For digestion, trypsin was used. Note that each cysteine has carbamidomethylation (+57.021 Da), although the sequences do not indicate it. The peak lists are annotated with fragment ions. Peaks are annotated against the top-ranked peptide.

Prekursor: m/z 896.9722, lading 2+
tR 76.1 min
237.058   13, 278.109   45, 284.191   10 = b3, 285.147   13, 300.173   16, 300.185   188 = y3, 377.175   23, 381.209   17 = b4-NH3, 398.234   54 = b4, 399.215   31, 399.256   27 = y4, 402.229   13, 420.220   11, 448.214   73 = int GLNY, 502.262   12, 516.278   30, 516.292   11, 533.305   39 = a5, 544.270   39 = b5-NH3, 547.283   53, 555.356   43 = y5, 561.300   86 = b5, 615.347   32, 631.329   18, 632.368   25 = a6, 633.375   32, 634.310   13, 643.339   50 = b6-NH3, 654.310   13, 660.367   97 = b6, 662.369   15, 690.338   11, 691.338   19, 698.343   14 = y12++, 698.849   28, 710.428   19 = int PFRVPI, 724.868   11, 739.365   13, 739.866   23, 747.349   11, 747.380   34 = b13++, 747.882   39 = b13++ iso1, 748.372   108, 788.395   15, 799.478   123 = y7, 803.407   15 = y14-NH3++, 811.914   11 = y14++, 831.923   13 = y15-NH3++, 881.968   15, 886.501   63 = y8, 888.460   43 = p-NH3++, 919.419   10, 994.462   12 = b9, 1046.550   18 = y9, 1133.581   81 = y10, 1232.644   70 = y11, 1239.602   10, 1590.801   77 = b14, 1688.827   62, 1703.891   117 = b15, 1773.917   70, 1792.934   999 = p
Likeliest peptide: IGLNYVSCSPFRVPIA
Reliability: 99%
Modifications: only the fixed ones
Precursor mass error: -2.4 ppm
Matched intensity: 76%
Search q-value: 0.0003
Peptide ends: one end was not made by the enzyme
Order not shown by the fragments: I1-G2, P10-F11